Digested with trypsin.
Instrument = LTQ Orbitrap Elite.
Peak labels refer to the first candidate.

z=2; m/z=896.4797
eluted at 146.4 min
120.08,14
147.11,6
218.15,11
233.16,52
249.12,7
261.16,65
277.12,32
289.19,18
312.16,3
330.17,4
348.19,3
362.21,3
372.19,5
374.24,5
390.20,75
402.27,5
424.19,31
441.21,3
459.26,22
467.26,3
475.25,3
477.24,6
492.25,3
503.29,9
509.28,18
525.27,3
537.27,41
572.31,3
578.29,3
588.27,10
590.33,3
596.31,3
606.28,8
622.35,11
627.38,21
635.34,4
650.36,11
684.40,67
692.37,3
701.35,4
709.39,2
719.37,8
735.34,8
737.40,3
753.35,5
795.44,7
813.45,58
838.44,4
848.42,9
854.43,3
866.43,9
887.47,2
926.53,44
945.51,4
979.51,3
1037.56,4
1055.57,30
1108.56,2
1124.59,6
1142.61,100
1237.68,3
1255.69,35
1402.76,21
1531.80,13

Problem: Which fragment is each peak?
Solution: 147.11 y1 +K, 218.15 y2 +A, 289.19 y3 +A, 402.27 y4 +L, 627.38 y7 +PAG, 684.40 y8 +G, 813.45 y9 +E, 926.53 y10 +I, 1055.57 y11 +E, 1142.61 y12 +S, 1255.69 y13 +L, 1402.76 y14 +F, 1531.80 y15 +E, 261.16 b2 +IF, 390.20 b3 +E, 537.27 b4 +F, 650.36 b5 +L, 866.43 b7 +SE, 979.51 b8 +I, 1108.56 b9 +E, 795.44 y9-H2O, 1037.56 y11-H2O, 1124.59 y12-H2O, 1237.68 y13-H2O, 372.19 b3-H2O, 848.42 b7-H2O, 233.16 a2, 362.21 a3, 509.28 a4, 838.44 a7, 887.47 parent-H2O 2+, 249.12 internal FE-CO, 277.12 internal FE, 312.16 internal LSE-H2O, 330.17 internal LSE, 348.19 internal FLS, 424.19 internal FEF, 477.24 internal EFLS, 120.08 imm. F

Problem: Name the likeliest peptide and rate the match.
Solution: IFEFLSEIEGPAGLAAK
Match confidence: 99%

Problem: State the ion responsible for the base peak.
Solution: m/z 1142.61 is y12: the last 12 residues (SEIEGPAGLAAK), charge 1+.

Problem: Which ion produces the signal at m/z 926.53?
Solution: m/z 926.53 is y10: the last 10 residues (IEGPAGLAAK), charge 1+.

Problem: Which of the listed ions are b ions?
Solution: b2, b3, b4, b5, b7, b8 and b9.

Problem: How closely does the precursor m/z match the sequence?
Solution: The calculated m/z is 896.4800, so the error is -0.3 ppm.